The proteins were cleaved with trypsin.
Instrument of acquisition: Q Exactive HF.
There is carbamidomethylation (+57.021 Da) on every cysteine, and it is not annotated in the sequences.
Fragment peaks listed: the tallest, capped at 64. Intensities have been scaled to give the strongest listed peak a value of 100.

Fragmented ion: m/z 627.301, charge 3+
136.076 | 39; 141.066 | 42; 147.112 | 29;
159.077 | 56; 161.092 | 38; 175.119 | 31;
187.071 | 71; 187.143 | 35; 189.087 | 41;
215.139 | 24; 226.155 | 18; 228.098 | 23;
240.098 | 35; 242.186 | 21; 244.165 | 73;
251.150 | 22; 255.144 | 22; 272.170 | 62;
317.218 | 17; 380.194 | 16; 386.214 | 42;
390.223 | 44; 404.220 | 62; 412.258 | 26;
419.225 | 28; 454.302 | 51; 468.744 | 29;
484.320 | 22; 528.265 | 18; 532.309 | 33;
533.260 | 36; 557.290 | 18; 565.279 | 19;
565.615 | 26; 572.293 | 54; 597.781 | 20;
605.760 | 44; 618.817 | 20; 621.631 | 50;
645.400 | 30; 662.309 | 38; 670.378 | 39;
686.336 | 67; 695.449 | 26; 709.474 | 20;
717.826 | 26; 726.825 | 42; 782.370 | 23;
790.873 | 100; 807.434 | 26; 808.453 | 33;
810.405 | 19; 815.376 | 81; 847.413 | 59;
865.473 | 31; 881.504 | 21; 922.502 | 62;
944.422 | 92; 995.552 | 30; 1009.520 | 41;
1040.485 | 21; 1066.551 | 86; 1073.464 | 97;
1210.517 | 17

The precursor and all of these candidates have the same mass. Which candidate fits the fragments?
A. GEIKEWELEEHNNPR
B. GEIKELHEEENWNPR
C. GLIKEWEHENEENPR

B
Totals of matched b and y ions: 9 for A, 22 for B and 3 for C.

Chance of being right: 0.99
Peak identities: 790.873 y12++, 1073.464 y8+, 944.422 y7+, 815.376 y6+, 187.071 b2+, 686.336 y5+, 272.170 y2+, 404.220 b7++, 847.413 y13++, 159.077 a2+, 572.293 y4+, 621.631 p-NH3+++, 605.760 y9++, 386.214 y3+, 726.825 y11++, 670.378 b6+, 662.309 y10++, 533.260 b9++, 175.119 y1+, 468.744 b8++, 807.434 b7+, 717.826 y11-H2O++, 565.615 y13+++ isotope, 782.370 y12-NH3++, 251.150 int(LH), 255.144 y2-NH3+, 242.186 int(IK), 597.781 b10++, 565.279 y13+++, 557.290 b5+, 1210.517 y9+, 380.194 int(ELH)